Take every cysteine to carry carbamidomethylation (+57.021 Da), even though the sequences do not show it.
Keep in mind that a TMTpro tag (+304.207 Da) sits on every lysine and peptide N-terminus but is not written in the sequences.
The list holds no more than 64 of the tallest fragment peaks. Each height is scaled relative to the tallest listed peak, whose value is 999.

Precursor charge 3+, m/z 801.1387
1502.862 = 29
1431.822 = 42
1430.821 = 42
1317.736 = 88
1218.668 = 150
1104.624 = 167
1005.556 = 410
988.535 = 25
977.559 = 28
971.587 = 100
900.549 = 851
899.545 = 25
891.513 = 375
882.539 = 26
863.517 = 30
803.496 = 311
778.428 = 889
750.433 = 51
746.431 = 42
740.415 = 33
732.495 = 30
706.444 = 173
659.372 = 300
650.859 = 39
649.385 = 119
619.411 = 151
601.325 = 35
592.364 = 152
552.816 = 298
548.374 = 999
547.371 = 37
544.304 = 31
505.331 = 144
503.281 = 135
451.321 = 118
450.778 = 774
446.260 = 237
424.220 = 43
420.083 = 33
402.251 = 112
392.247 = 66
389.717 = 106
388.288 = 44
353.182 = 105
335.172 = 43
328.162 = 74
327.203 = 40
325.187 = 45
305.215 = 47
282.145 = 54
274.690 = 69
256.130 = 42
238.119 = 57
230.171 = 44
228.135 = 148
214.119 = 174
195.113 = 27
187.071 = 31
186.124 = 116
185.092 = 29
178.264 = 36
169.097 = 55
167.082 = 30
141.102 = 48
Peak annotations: 451.321 y1, 548.374 y2, 274.690 y2++, 619.411 y3, 706.444 y4, 803.496 y5, 402.251 y5++, 900.549 y6, 450.778 y6++, 971.587 y7, 392.247 b1, 505.331 b2, 592.364 b3, 649.385 b4, 778.428 b5, 891.513 b6, 1005.556 b7, 1104.624 b8, 1218.668 b9, 1317.736 b10, 1430.821 b11, 882.539 y6-H2O, 988.535 b7-NH3, 750.433 a5, 863.517 a6, 977.559 a7, 141.102 int. AP-CO, 167.082 int. PS-H2O, 169.097 int. AP, 185.092 int. PS, 186.124 int. NV-CO, 187.071 int. GE, 195.113 int. PP, 214.119 int. NV, 228.135 int. IN, 238.119 int. PSA-H2O, 256.130 int. PSA, 282.145 int. PPS, 327.203 int. INV, 328.162 int. NVN, 353.182 int. APPS, 305.215 tag ion, 1431.822 b11 iso1
Interpretation: SISGEINVNVIAPPSAPK, 99%
Calculated monoisotopic mass: 2400.3874 Da; Error: +2.9 ppm; Intensity explained: 82%; Bonds covered: 17 of 17; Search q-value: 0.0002; Protein match: Titin (Ttn, A2ASS6); Organism: Mus musculus; Observed mass: 2400.394 Da; Residues the ladder does not order: none

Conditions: Biological source: Mus musculus. The enzyme used for digestion was trypsin. Acquisition details: instrument Orbitrap Fusion Lumos, fragmentation HCD.